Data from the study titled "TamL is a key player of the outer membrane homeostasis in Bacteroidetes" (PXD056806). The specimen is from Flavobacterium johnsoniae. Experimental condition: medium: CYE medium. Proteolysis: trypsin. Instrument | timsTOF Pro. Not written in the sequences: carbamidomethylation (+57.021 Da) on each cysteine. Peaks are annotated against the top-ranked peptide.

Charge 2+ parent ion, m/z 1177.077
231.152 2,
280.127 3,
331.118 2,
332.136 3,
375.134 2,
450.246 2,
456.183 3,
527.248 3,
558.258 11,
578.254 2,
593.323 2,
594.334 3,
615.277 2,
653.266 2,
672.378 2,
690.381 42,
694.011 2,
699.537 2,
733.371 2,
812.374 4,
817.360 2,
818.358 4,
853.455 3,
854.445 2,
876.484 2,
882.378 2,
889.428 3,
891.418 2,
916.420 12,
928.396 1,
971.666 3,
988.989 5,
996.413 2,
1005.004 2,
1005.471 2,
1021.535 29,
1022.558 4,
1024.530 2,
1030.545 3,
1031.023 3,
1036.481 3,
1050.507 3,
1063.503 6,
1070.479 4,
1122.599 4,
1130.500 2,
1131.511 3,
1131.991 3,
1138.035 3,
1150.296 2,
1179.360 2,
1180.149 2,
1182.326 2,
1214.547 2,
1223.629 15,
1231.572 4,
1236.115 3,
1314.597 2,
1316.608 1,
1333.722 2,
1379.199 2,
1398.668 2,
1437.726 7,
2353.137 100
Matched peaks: {"y5": 593.323, "y6 +P": 690.381, "y7 +Y": 853.455, "y9 +PA": 1021.535, "y10 +T": 1122.599, "y11 +T": 1223.629, "y13 +DV": 1437.726, "y19++": 1063.503, "b5": 558.258, "b7 +MQ": 817.360, "b8 +V": 916.420, "b10 +DV": 1130.500, "b11 +T": 1231.572, "y6-H2O": 672.378, "y16-H2O++": 889.428, "b11-NH3": 1214.547, "b12-H2O": 1314.597, "p": 2353.137, "int ENM": 375.134, "int PAYPGE": 615.277}
Assignment: NISENMQVDVTTPAYPGEIFK
How sure: 0.99
Mods: none | Cleavages seen: 10 of 20 | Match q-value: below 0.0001 | Protein match: Membrane fusion protein, cobalt-zinc-cadmium efflux system (SAMN05444388_10748, A0A1M5QIK6) | Position in protein: 225-245 | Protein's organism: Flavobacterium johnsoniae | Neutral mass: 2352.139 Da | Order taken from the database: N1-I2, S3-N5, M6-Q7, D9-V10, P13-A14, G17-K21